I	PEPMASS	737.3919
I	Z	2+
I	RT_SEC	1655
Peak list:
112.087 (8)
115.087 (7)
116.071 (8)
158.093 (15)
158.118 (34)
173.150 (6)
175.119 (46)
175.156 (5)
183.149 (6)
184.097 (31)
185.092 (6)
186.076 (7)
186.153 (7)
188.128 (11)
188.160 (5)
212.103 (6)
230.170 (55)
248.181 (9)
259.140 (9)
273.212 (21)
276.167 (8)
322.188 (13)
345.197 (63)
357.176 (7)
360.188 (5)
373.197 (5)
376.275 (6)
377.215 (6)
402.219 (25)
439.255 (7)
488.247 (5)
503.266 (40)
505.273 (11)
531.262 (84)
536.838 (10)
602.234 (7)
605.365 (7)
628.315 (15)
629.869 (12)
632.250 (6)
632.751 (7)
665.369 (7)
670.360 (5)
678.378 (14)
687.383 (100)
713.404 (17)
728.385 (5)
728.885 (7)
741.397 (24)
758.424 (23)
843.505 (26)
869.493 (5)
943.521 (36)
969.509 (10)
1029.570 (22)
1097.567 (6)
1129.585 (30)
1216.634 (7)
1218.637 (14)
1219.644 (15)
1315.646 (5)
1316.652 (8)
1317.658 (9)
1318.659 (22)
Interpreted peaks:
m/z 112.087: immonium R-NH3
m/z 158.093: y1-NH3
m/z 175.119: y1
m/z 230.170: tag ion
m/z 259.140: y2-NH3
m/z 276.167: y2
m/z 345.197: b1
m/z 357.176: int(K(+100.02)Q)
m/z 360.188: y3-NH3
m/z 377.215: y3
m/z 402.219: b2
m/z 439.255: int(PLK(+100.02))
m/z 488.247: y4-NH3
m/z 503.266: a3
m/z 505.273: y4
m/z 531.262: b3
m/z 628.315: b4
m/z 713.404: a5
m/z 728.385: prec-H2O²⁺
m/z 728.885: prec-NH3²⁺
m/z 741.397: b5
m/z 943.521: y7
m/z 969.509: b6
m/z 1097.567: b7
m/z 1129.585: y9
Peptide: (+229.16)-DGEPLK(+100.02)QTTR (probable, 90%)
Mods: a TMT 6/10/11-plex tag on the N-terminus and succinylation on K6; Elemental formula: C59[13C]4H105N16[15N]O23; Calculated mass: 1472.7674 Da; Mass error: +1.3 ppm; Intensity explained: 51%; Cleavages seen: 9 of 9; Source protein: Titin (Ttn, A2ASS6); Taxon: Mus musculus; Precursor neutral mass: 1472.769 Da

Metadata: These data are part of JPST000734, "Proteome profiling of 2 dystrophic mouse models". The sample originates from Mus musculus. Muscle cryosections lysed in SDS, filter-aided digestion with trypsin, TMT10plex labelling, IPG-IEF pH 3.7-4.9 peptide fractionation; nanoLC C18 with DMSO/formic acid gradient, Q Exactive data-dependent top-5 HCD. Sample conditions: strain: C57BL/6 background; material: tibialis anterior muscle; health: mixed: healthy and Duchenne muscular dystrophy models; time: 16 weeks of age; multiplexed genotypes: wild type, mdx, mdx52 (3 mice each); fraction: IEF fraction 21. Protease: trypsin. MS instrument: Q Exactive | fragmentation: HCD.